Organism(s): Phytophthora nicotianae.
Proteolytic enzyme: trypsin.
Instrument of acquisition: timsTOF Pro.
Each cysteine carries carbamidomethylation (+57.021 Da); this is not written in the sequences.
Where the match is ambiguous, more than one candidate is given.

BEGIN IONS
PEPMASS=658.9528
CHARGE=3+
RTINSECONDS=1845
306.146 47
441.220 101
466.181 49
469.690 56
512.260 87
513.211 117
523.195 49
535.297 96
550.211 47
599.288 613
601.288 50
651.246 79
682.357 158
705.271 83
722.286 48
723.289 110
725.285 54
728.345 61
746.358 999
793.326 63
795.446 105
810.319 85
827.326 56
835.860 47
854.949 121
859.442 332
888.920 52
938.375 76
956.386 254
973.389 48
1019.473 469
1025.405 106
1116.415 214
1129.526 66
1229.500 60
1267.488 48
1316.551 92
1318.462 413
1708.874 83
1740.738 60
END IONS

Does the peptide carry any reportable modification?
Yes, it bears oxidation on M16.

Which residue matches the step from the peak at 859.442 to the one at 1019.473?
Observed 160.031, residue mass 160.031, matched to cysteine (C) with carbamidomethylation.

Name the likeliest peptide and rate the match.
AYACTSSSQCLFSAFM[Oxidation]K [0.99]

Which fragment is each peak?
y3 (441.220) | y4 (512.260) | y5 (599.288) | y6 (746.358) | y7 (859.442) | y8 (1019.473) | y15 (1740.738) | b3 (306.146) | b4 (466.181) | b9 (956.386) | b10 (1116.415) | b11 (1229.500) | y6-CH4SO (682.357) | y6-H2O (728.345) | y7-CH4SO (795.446) | y9-H2O (1129.526) | b7-H2O (723.289) | b8-H2O (810.319) | b9-H2O (938.375)

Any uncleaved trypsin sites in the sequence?
Missed cleavages: none.

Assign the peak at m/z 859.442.
m/z 859.442 is due to y7, that is, the last 7 residues (LFSAFMK), charge 1+.

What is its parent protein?
Uncharacterized protein (L914_16212, W2MLH1), residues 700 to 716 (not unique: other genes encoding it, 2).